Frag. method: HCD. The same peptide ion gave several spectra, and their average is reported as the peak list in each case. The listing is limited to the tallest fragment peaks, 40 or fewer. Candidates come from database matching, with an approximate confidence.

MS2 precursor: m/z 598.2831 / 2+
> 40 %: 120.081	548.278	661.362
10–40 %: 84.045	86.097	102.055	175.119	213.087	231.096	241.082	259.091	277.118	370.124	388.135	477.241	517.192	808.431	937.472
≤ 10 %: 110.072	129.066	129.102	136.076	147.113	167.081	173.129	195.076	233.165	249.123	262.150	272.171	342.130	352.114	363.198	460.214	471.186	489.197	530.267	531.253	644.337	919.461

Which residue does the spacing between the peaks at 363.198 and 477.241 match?
They sit 114.043 apart, and that matches asparagine (N) (residue mass 114.043).

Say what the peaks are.
175.119 y1 +R, 262.150 y2 +S, 363.198 y3 +T, 477.241 y4 +N, 548.278 y5 +A, 661.362 y6 +I, 808.431 y7 +F, 937.472 y8 +E, 259.091 b2 +EE, 388.135 b3 +E, 460.214 y4-NH3, 530.267 y5-H2O, 531.253 y5-NH3, 644.337 y6-NH3, 919.461 y8-H2O, 241.082 b2-H2O, 370.124 b3-H2O, 517.192 b4-H2O, 102.055 a1, 231.096 a2, 249.123 int(EF-CO), 277.118 int(EF), 84.045 imm E-H2O, 86.097 imm L/I, 120.081 imm F

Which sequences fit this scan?
EEEFIANTSR
Estimated probability: 99%

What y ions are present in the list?
y1, y2, y3, y4, y5, y6, y7 and y8.

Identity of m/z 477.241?
The signal at m/z 477.241 is annotated y4: the last 4 residues (NTSR), charge 1+.